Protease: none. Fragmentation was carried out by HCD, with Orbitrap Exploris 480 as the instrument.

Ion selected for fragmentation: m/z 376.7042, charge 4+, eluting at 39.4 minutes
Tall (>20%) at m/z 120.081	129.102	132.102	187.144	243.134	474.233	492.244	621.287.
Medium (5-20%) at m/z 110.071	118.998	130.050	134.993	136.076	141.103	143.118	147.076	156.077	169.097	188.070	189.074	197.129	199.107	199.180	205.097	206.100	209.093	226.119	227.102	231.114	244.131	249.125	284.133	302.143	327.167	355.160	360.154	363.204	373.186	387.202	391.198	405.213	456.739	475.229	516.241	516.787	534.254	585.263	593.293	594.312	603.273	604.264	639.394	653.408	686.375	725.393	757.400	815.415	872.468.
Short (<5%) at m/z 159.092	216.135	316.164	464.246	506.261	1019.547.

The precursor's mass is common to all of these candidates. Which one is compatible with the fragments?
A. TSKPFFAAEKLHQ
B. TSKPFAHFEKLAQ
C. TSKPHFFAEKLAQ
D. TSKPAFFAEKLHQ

D
Matched b and y ions: 6 for A, 4 for B, 3 for C and 8 for D.

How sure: 99%
Assigned peaks: 110.071 H immonium; 120.081 F immonium; 130.050 y1-17; 147.076 y1; 159.092 b3(2+); 199.107 b4-17(2+); 284.133 y2; 363.204 y6(2+); 594.312 y10(2+); 725.393 y6; 872.468 y7; 1019.547 y8